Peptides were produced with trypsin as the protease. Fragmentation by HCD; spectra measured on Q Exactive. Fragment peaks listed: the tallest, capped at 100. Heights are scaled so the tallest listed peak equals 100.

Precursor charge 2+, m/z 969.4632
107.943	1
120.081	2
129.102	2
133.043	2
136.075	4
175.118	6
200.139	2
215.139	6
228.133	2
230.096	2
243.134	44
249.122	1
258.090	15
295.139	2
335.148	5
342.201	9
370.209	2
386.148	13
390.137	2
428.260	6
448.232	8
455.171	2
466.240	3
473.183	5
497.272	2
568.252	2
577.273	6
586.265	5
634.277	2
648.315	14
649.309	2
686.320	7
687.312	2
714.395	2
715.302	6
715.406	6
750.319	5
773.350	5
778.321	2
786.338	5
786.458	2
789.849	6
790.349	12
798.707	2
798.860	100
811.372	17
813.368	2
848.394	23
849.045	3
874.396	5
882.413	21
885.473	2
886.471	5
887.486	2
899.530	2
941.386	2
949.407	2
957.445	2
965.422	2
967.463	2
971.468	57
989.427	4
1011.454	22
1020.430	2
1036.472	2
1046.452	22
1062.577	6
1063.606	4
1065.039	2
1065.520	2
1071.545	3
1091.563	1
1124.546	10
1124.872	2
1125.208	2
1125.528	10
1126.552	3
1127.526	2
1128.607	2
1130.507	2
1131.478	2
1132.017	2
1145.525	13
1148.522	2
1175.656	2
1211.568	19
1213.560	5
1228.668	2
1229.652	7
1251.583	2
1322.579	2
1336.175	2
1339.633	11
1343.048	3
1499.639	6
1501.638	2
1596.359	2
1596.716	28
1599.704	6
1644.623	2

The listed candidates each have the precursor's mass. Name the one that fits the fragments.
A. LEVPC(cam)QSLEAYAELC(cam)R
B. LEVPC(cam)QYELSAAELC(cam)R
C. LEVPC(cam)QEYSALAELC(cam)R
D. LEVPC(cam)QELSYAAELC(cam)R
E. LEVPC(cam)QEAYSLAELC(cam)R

Answer: A
Looking at matched b and y ions, we get 18 for A, 13 for B, 13 for C, 14 for D and 13 for E.

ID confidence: 0.99
Matched peaks:
175.12  y1
335.15  y2
448.23  y3
577.27  y4
648.32  y5
811.37  y6
882.41  y7
1011.45  y8
1124.55  y9
1211.57  y10
1339.63  y11
1499.64  y12
1596.72  y13
798.86  y13 2+
848.39  y14 2+
243.13  b2
342.20  b3
1127.53  b10
789.85  y13-H2O 2+
790.35  y13-NH3 2+
215.14  a2
230.10  int(PC(cam)-CO)
258.09  int(PC(cam))
386.15  int(PC(cam)Q)
473.18  int(PC(cam)QS)
586.27  int(PC(cam)QSL)
715.30  int(PC(cam)QSLE)
133.04  Imm-C(cam)
136.08  Imm-Y